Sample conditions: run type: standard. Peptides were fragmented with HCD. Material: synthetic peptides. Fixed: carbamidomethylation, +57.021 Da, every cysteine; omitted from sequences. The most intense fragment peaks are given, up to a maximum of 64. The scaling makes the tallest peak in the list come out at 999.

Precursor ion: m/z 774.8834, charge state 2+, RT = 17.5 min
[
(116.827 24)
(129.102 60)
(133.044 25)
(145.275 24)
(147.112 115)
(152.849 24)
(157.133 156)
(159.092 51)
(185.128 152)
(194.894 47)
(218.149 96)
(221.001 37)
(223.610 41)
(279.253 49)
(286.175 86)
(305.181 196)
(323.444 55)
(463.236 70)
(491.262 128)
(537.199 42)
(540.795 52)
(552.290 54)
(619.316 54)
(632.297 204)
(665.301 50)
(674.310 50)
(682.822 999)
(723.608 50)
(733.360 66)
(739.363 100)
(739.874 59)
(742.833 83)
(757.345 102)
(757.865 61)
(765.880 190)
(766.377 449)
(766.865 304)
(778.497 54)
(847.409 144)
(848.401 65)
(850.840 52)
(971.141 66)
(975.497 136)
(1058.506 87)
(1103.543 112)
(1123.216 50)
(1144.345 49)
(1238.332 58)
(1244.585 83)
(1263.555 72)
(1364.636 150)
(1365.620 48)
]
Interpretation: AITCQKNNQWSAK - very high, 99%
Modified residues: only the fixed ones
Monoisotopic mass: 1547.7515 Da
Explained intensity: 67%
Cleavages seen: 11 of 12
Neutral mass: 1547.752 Da
Annotated peaks: 129.10 -> y1-H2O, 133.04 -> immonium C(cam), 147.11 -> y1, 157.13 -> a2, 159.09 -> immonium W, 185.13 -> b2, 218.15 -> y2, 286.18 -> b3, 305.18 -> y3, 491.26 -> y4, 619.32 -> y5, 632.30 -> y10++, 674.31 -> y11-NH3++, 682.82 -> y11++, 733.36 -> y6, 739.36 -> y12++, 765.88 -> parent-H2O++, 766.38 -> parent-NH3++, 847.41 -> y7, 975.50 -> y8, 1058.51 -> b9, 1244.59 -> b10, 1364.64 -> y11